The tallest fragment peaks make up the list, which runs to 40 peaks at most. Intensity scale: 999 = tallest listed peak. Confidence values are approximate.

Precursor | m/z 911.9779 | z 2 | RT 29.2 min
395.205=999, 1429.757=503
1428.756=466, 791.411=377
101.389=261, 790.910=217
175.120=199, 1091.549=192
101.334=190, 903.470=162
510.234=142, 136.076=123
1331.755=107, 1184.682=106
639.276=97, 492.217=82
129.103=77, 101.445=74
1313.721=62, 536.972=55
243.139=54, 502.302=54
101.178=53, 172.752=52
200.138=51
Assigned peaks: 175.120 y1 +R | 395.205 y3 +GY | 510.234 y4 +N[Deamidated] | 639.276 y5 +E | 1091.549 y9 | 790.910 y13++ | 243.139 b2 +IE | 1184.682 b10 | 1313.721 b11 +E | 1428.756 b12 +N[Deamidated] | 903.470 p-NH3++ | 136.076 imm(Y) | 791.411 y13++ M+1 | 1429.757 b12 M+1
Best hit: IEGIYRPILEEN[Deamidated]GYR
Conf.: strong
Mods: deamidation on N12
Chemical formula: C82H127N21O26
Theoretical neutral mass: 1821.9261 Da
Mass error: +8.3 ppm
Intensity explained: 78%
Cleavages seen: 6 of 14
Order taken from the database: I1-E2, G3-R6, P7-E10, G13-Y14

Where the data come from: Species of origin: Desulfofundulus sp. TPOSR. Experimental condition: strain: TPOSR (DSM 110707); genome: GCF_011393055.1; material: cells; treatment: lactate (20 mM) as electron donor; time: mid-exponential phase. Peptides were generated by digestion with trypsin. For these measurements the instrument was Orbitrap Exploris 480 and fragmentation was done by HCD.